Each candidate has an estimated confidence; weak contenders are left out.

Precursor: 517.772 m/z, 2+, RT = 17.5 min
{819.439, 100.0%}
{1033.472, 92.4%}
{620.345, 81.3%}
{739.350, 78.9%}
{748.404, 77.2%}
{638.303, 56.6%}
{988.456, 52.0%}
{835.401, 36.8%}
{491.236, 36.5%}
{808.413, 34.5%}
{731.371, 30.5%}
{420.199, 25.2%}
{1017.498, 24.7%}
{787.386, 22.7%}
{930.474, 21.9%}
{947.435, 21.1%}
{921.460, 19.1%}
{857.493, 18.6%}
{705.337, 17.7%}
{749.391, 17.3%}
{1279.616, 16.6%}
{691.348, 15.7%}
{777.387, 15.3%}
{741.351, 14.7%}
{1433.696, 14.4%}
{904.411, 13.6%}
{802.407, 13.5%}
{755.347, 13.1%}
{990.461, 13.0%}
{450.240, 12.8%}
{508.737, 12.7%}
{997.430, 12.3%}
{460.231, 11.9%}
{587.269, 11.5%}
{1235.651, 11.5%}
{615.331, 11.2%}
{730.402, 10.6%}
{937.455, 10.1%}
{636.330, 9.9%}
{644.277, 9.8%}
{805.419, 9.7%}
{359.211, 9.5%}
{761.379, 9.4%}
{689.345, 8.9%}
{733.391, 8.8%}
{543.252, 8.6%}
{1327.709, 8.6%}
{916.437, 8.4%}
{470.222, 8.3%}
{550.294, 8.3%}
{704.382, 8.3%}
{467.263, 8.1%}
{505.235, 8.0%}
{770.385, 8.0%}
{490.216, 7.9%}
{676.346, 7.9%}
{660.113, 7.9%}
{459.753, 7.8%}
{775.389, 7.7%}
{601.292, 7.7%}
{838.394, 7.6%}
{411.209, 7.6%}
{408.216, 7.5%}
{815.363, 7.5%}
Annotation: 450.240 (y(3)), 620.345 (y(5)), 731.371 (y(6)-NH3), 748.404 (y(6)), 802.407 (y(7)-NH3), 819.439 (y(7))
Assignment: NTAQGLFQR
P(correct): 99%
Mods: none
Elemental formula: C44H71N15O14
Calculated monoisotopic mass: 1033.5305 Da
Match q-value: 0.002
From protein: Syntaxin-6 (STX6, O43752)
Location: 19-27
Observed mass: 1033.529 Da

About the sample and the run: Taxon: Homo sapiens. Conditions of this sample: material: pleural effusion cells; clinical group: epithelioid malignant pleural mesothelioma; extract: HLA class I peptides (W6/32 immunoprecipitation). Was there a digestion step? No, the peptides were measured without protease treatment. The instrument was Bruker Daltonics timsTOF series.